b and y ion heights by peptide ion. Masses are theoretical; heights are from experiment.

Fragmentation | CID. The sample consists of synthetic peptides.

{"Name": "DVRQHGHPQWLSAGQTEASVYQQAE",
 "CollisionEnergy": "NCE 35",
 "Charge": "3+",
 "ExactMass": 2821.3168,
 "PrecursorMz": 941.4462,
 "ions": [[347.156,4,"y_3"],[415.704,4,"b_7^2+"],[475.215,4,"y_4"],[499.262,2,"b_4"],[528.260,6,"b_9^2+"],[621.300,14,"b_10^2+"],[636.321,4,"b_5"],[638.278,14,"y_5"],[677.842,31,"b_11^2+"],[693.343,2,"b_6"],[721.358,8,"b_12^2+"],[737.346,2,"y_6"],[756.876,8,"b_13^2+"],[785.387,10,"b_14^2+"],[824.378,12,"y_7"],[830.402,18,"b_7"],[849.416,33,"b_15^2+"],[895.416,12,"y_8"],[899.940,6,"b_16^2+"],[964.462,29,"b_17^2+"],[999.980,37,"b_18^2+"],[1024.458,6,"y_9"],[1043.496,22,"b_19^2+"],[1093.030,100,"b_20^2+"],[1094.009,37,"y_20^2+"],[1125.506,6,"y_10"],[1162.538,4,"y_21^2+"],[1174.562,84,"b_21^2+"],[1226.568,2,"y_22^2+"],[1238.591,67,"b_22^2+"],[1302.621,37,"b_23^2+"],[1310.586,6,"y_12"],[1338.139,4,"b_24^2+"],[1381.623,2,"y_13"],[1468.655,6,"y_14"]]}

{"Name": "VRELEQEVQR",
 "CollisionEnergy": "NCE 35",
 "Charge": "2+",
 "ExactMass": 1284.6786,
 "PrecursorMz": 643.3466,
 "ions": [[256.177,6,"b_2"],[303.178,6,"y_2"],[378.206,1,"b_6^2+"],[385.219,41,"b_3"],[402.246,63,"y_3"],[442.727,4,"b_7^2+"],[498.303,17,"b_4"],[531.289,7,"y_4"],[627.346,70,"b_5"],[659.347,51,"y_5"],[755.405,27,"b_6"],[788.390,15,"y_6"],[884.447,100,"b_7"],[901.474,57,"y_7"],[983.516,42,"b_8"],[1030.516,25,"y_8"],[1111.574,43,"b_9"]]}

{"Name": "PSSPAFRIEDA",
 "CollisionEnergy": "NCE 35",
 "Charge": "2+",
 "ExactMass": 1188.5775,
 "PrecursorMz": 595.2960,
 "ions": [[185.092,7,"b_2"],[205.082,4,"y_2"],[272.124,14,"b_3"],[372.195,3,"b_7^2+"],[428.737,4,"b_8^2+"],[440.214,4,"b_5"],[447.209,7,"y_4"],[459.738,32,"y_8^2+"],[493.259,33,"b_9^2+"],[503.254,42,"y_9^2+"],[546.770,8,"y_10^2+"],[550.772,94,"b_10^2+"],[587.282,6,"b_6"],[603.310,11,"y_5"],[743.383,8,"b_7"],[750.378,43,"y_6"],[821.415,15,"y_7"],[856.468,10,"b_8"],[918.468,100,"y_8"],[985.510,10,"b_9"],[1005.500,57,"y_9"],[1092.532,18,"y_10"]]}

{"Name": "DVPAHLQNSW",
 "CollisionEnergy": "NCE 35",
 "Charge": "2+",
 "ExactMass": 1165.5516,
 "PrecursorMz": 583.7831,
 "ions": [[205.097,11,"y_1"],[215.103,4,"b_2"],[292.129,7,"y_2"],[406.172,6,"y_3"],[476.735,100,"y_8^2+"],[481.738,6,"b_9^2+"],[520.251,2,"b_5"],[526.270,2,"y_9^2+"],[534.231,2,"y_4"],[633.336,3,"b_6"],[647.315,1,"y_5"],[761.394,11,"b_7"],[875.437,9,"b_8"],[952.464,21,"y_8"],[962.469,18,"b_9"]]}

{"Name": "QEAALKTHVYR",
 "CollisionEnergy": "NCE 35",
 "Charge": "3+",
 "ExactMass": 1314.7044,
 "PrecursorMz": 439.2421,
 "ions": [[287.658,20,"y_4^2+"],[338.182,80,"y_2"],[402.230,60,"y_6^2+"],[458.772,40,"y_7^2+"],[494.290,20,"y_8^2+"],[529.809,100,"y_9^2+"]]}

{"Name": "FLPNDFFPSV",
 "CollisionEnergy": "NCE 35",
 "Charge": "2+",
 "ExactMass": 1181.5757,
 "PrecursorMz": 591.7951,
 "ions": [[205.118,4,"y_2"],[261.160,16,"b_2"],[302.171,75,"y_3"],[449.239,98,"y_4"],[472.255,1,"b_4"],[734.351,100,"b_6"],[881.419,79,"b_7"],[922.430,24,"y_8"],[1065.504,5,"b_9"]]}

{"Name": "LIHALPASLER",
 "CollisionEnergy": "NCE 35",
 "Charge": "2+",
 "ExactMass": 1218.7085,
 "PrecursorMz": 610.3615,
 "ions": [[304.162,3,"y_2"],[364.234,14,"b_3"],[435.271,15,"b_4"],[497.277,100,"y_9^2+"],[548.355,35,"b_5"],[553.819,4,"y_10^2+"],[672.367,60,"y_6"],[785.452,20,"y_7"],[856.489,27,"y_8"],[993.548,4,"y_9"],[1045.604,1,"b_10"]]}

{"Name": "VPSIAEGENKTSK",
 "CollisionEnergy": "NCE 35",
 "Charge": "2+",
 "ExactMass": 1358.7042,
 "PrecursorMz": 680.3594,
 "ions": [[234.145,2,"y_2"],[284.160,4,"b_3"],[335.193,3,"y_3"],[397.245,3,"b_4"],[463.287,4,"y_4"],[468.282,5,"b_5"],[482.241,3,"y_9^2+"],[513.267,2,"b_10^2+"],[538.783,4,"y_10^2+"],[563.791,3,"b_11^2+"],[577.330,8,"y_5"],[582.299,14,"y_11^2+"],[597.324,8,"b_6"],[607.307,5,"b_12^2+"],[630.825,100,"y_12^2+"],[654.346,2,"b_7"],[706.373,3,"y_6"],[763.394,23,"y_7"],[783.388,3,"b_8"],[892.437,20,"y_8"],[897.431,2,"b_9"],[963.474,34,"y_9"],[1025.526,10,"b_10"],[1076.558,10,"y_10"],[1126.574,5,"b_11"],[1163.590,15,"y_11"],[1213.606,7,"b_12"],[1260.643,1,"y_12"]]}

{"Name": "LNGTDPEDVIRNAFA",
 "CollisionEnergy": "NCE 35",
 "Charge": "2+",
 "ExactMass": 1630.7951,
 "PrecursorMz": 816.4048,
 "ions": [[285.156,1,"b_3"],[386.203,1,"b_4"],[395.732,1,"y_7^2+"],[453.246,2,"y_8^2+"],[501.230,9,"b_5"],[566.293,3,"y_10^2+"],[578.305,15,"y_5"],[598.283,4,"b_6"],[605.807,3,"b_11^2+"],[623.807,2,"y_11^2+"],[662.828,6,"b_12^2+"],[674.331,5,"y_12^2+"],[691.389,12,"y_6"],[698.347,22,"b_13^2+"],[702.841,5,"y_13^2+"],[727.326,94,"b_7"],[759.863,10,"y_14^2+"],[771.881,100,"b_14^2+"],[790.457,14,"y_7"],[842.353,4,"b_8"],[905.484,3,"y_8"],[941.421,5,"b_9"],[1034.526,2,"y_9"],[1054.505,6,"b_10"],[1131.579,31,"y_10"],[1210.606,3,"b_11"],[1246.606,4,"y_11"],[1324.649,2,"b_12"],[1347.654,2,"y_12"],[1395.686,3,"b_13"],[1404.675,1,"y_13"]]}

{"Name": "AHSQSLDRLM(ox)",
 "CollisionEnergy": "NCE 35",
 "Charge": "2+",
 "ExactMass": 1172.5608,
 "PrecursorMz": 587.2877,
 "ions": [[209.103,50,"b_2"],[279.137,8,"y_2"],[296.135,9,"b_3"],[424.194,8,"b_4"],[435.238,14,"y_3"],[439.724,2,"y_7^2+"],[448.223,8,"b_8^2+"],[504.765,14,"b_9^2+"],[511.226,5,"b_5"],[550.265,13,"y_4"],[551.769,21,"y_9^2+"],[624.310,5,"b_6"],[663.349,14,"y_5"],[739.337,9,"b_7"],[750.381,25,"y_6"],[878.440,29,"y_7"],[895.438,7,"b_8"],[965.472,100,"y_8"],[1008.522,11,"b_9"]]}